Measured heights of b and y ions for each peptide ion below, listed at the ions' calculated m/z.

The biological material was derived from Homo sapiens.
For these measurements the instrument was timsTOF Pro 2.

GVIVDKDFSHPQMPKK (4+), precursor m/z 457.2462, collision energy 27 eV
961.499 40.4 (b9),
952.503 27.0 (y8),
874.467 33.9 (b8),
840.432 24.4 (b15++),
778.898 37.4 (y13++),
729.364 32.6 (y12++),
728.412 21.7 (y6),
671.850 35.6 (y11++),
662.338 27.0 (b12++),
631.360 33.9 (y5),
607.803 51.8 (y10++),
550.289 17.4 (y9++),
549.783 60.4 (b10++),
503.301 38.7 (y4),
481.253 48.3 (b9++),
476.755 56.5 (y8++),
437.737 60.0 (b8++),
372.261 39.6 (y3),
369.250 46.1 (b4),
364.710 45.2 (y6++),
275.208 100.0 (y2)

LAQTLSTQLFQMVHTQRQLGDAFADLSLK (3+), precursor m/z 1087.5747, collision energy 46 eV
1461.777 3.0 (b13),
1424.245 28.8 (y25++),
1401.206 21.5 (b25++),
1367.703 100.0 (y24++),
1324.187 20.5 (y23++),
1273.663 17.2 (y22++),
1153.092 36.7 (y20++),
1103.609 9.9 (b10),
1079.557 29.2 (y19++),
1056.555 22.5 (b18++),
956.541 32.8 (b9),
950.008 37.7 (y17++),
900.474 13.6 (y16++),
715.398 31.8 (b7),
575.340 28.1 (y5),
527.319 15.6 (b5),
460.313 33.4 (y4),
313.187 35.8 (b3)

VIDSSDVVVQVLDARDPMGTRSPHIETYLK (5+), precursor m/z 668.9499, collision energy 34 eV
1000.546 50.5 (y8),
986.507 80.4 (y17++),
815.424 100.0 (y14++),
815.415 75.7 (b8),
653.350 95.3 (y5),
617.278 82.2 (b6),
423.260 87.8 (y3)

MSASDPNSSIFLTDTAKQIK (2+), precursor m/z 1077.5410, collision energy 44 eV
1364.778 31.9 (y12),
1164.662 51.6 (y10),
904.510 4.8 (y8),
803.462 51.1 (y7),
688.435 66.0 (y6),
492.176 52.1 (b5),
388.255 100.0 (y3)

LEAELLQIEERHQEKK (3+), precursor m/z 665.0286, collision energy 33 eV
1324.711 10.4 (b11),
1196.638 6.4 (y9),
1083.554 16.7 (y8),
954.512 10.2 (y7),
940.497 25.7 (y15++),
923.987 20.6 (b15++),
875.976 100.0 (y14++),
840.457 11.4 (y13++),
825.469 8.1 (y6),
797.440 13.0 (b7),
775.936 50.9 (y12++),
731.388 18.1 (b12++),
719.394 28.3 (y11++),
669.382 9.5 (b6),
669.368 11.7 (y5),
662.859 26.1 (b11++),
662.852 21.2 (y10++),
598.823 8.5 (y9++),
556.298 16.4 (b5),
542.281 21.9 (y8++),
532.309 13.8 (y4),
443.214 19.0 (b4),
314.171 18.0 (b3),
275.208 12.3 (y2),
243.134 28.8 (b2)

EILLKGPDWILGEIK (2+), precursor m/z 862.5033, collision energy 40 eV
1481.873 70.0 (y13),
1464.810 65.8 (b13),
1255.704 48.3 (y11),
1127.609 93.3 (y10),
1070.588 17.5 (y9),
866.498 45.8 (b8),
654.419 40.0 (b6),
597.397 36.7 (b5),
559.345 78.3 (y5),
469.302 87.5 (b4),
389.239 68.3 (y3),
356.218 95.0 (b3),
260.197 100.0 (y2)

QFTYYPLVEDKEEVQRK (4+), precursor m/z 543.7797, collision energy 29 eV
1160.591 23.3 (y9),
916.521 27.4 (y7),
913.445 24.8 (b7),
800.361 12.2 (b6),
788.426 30.4 (y6),
735.402 82.6 (y12++),
703.309 34.8 (b5),
686.875 22.6 (y11++),
659.383 18.5 (y5),
630.333 100.0 (y10++),
580.799 74.8 (y9++),
540.245 31.5 (b4),
530.341 37.8 (y4),
516.278 30.4 (y8++),
458.764 32.2 (y7++),
431.272 20.4 (y3),
303.214 29.6 (y2),
276.134 63.7 (b2)

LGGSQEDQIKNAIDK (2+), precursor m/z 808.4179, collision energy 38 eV
1241.612 41.3 (b12),
1173.611 44.6 (y10),
929.541 100.0 (y8),
928.437 30.6 (b9),
801.483 72.7 (y7),
688.399 23.1 (y6),
687.294 51.2 (b7),
572.267 68.6 (b6),
315.166 48.8 (b4)